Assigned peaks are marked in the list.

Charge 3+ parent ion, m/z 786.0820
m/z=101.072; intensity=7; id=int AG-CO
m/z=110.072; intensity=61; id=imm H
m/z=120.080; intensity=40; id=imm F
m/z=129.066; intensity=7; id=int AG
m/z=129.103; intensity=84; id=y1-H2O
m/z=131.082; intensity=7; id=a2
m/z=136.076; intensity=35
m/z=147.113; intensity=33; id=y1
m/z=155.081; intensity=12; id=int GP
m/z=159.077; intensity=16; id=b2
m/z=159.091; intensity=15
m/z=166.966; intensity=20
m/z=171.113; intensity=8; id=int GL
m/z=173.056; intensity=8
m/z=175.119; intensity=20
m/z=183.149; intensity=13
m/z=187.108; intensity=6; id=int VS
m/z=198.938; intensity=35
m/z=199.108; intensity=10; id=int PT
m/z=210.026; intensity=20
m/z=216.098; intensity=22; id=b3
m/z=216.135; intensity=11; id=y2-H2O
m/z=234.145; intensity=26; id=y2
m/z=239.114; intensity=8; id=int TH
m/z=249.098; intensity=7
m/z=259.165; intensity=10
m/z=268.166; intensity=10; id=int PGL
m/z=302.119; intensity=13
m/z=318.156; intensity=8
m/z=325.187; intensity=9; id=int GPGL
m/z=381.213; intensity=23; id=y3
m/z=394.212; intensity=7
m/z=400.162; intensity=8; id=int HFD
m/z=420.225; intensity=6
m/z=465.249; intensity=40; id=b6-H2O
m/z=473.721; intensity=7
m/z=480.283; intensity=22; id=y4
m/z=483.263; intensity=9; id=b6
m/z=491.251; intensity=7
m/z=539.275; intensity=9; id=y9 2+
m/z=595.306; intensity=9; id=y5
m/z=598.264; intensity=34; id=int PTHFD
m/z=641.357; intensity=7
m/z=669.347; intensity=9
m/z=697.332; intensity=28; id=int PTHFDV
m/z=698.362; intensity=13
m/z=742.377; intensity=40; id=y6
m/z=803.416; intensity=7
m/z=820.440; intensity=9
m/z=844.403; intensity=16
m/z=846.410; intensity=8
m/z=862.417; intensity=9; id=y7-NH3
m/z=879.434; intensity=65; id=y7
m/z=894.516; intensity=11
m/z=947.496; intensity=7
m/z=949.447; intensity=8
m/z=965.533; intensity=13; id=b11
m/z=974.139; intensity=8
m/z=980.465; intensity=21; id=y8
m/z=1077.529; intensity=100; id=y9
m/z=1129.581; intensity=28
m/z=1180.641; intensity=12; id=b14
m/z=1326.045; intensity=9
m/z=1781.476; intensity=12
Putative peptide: ASGPGLKPTGVSAGVPTHFDVFSK - 0.99
PTMs: none
Calculated monoisotopic mass: 2355.2223 Da
Mass error: +0.8 ppm
Matched intensity: 68%
Backbone bonds with an ion: 14 of 23
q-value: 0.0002
Observed mass: 2355.224 Da

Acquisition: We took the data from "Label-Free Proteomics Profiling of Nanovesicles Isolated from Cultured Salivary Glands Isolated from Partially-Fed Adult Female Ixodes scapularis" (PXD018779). The sample was obtained from Ixodes scapularis. Experimental condition: material: salivary gland extracellular vesicles; time: partially fed adult female, 24 hours ex vivo culture; medium: L15C300 vesicle-free medium; extract: sucrose gradient vesicle fraction. Proteolytic enzyme: trypsin. The mass spectrometer used for acquisition was Q Exactive HF.